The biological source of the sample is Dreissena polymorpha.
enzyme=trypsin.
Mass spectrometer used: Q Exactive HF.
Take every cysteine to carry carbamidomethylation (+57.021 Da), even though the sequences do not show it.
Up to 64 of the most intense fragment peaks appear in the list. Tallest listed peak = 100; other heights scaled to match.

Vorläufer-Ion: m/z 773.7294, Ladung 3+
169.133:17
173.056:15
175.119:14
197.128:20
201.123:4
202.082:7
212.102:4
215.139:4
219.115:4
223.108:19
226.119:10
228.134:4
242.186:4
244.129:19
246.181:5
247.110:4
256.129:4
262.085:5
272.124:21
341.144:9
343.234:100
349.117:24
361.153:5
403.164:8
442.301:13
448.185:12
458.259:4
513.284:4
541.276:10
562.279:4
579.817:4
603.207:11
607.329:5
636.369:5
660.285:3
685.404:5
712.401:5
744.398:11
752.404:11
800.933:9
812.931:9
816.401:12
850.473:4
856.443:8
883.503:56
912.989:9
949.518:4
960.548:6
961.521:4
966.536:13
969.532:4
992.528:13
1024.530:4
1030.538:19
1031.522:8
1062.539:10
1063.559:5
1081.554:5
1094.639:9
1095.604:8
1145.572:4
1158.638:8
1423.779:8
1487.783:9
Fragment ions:
- 343.234: y3
- 883.503: y8
- 349.117: int SNM[Oxidation]
- 272.124: b3
- 197.128: int VP
- 1030.538: y9
- 244.129: a3
- 169.133: int VP-CO
- 173.056: b2
- 992.528: y18-CH4SO^2
- 966.536: y9-CH4SO
- 442.301: y4
- 448.185: int VSNM[Oxidation]
- 744.398: y13^2
- 603.207: b6-NH3
- 541.276: int PTGWV
- 341.144: b4-H2O
- 1487.783: y13
- 1094.639: y10-CH4SO
- 800.933: y14^2
- 1158.638: y10
- 403.164: int M[Oxidation]PTG
- 202.082: int SN
- 361.153: int NM[Oxidation]V
- 262.085: int NM[Oxidation]
- 246.181: y2
- 636.369: y11^2
- 712.401: y13-CH4SO^2
- 685.404: y6
- 219.115: int M[Oxidation]V-CO
- 201.123: int IS
- 850.473: y15^2
- 242.186: int IK
- 458.259: int SEIK
- 1024.530: y18^2
- 247.110: int M[Oxidation]V
- 579.817: y10^2
- 256.129: int PTG
Best candidate: DGVSNM[Oxidation]VISEIKM[Oxidation]PTGWVPVK
Certainty: 99%
Modifications: oxidation on M6 and oxidation on M13
Calculated monoisotopic mass: 2318.1650 Da
Intensity explained: 73%
Bonds covered: 13 of 20
Residues the ladder does not order: D1-G2, S4-M6, S9-E10, P14-T15, G16-W17, V20-K21